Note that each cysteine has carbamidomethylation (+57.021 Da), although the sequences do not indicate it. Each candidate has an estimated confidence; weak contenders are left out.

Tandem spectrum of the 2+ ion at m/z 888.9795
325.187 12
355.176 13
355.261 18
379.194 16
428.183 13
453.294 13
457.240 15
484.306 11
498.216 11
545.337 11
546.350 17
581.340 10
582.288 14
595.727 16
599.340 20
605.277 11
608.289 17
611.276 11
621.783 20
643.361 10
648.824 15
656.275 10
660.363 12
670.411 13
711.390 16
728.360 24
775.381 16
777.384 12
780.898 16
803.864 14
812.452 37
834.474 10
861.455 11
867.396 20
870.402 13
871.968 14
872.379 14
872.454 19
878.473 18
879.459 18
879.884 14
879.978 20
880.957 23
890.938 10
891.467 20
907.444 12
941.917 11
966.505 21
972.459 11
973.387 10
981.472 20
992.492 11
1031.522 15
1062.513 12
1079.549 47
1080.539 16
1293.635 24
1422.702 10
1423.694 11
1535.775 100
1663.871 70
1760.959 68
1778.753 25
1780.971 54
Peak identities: y4 = 545.34; y5 +D = 660.36; y7 +AF = 878.47; y9 +NS = 1079.55; y11 +DV = 1293.64; y12 +E = 1422.70; y13 +L = 1535.78; y14 +K = 1663.87; b4 = 484.31; b5 +D = 599.34; b7 +VN = 812.45; y7-NH3 = 861.46; y9-NH3 = 1062.51; b5-H2O = 581.34; b11-NH3(2+) = 608.29; precursor-H2O(2+) = 879.98; y12 isotope = 1423.69
Best candidate: IKLEDVNSAFDELKR (99%)
Modifications: none; Elemental formula: C78H129N21O26; Theoretical neutral mass: 1775.9418 Da; Matched intensity: 36%; Bonds covered: 10 of 14; Protein: NAD/mycothiol-dependent formaldehyde dehydrogenase (CCNA_03124, A0A0H3CBH0); Protein positions: 341-355; Taxon: Caulobacter vibrioides

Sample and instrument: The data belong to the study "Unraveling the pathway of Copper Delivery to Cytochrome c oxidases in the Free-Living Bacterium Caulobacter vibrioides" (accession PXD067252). organism=Caulobacter vibrioides NA1000. For digestion, trypsin was used. MS instrument: timsTOF Pro.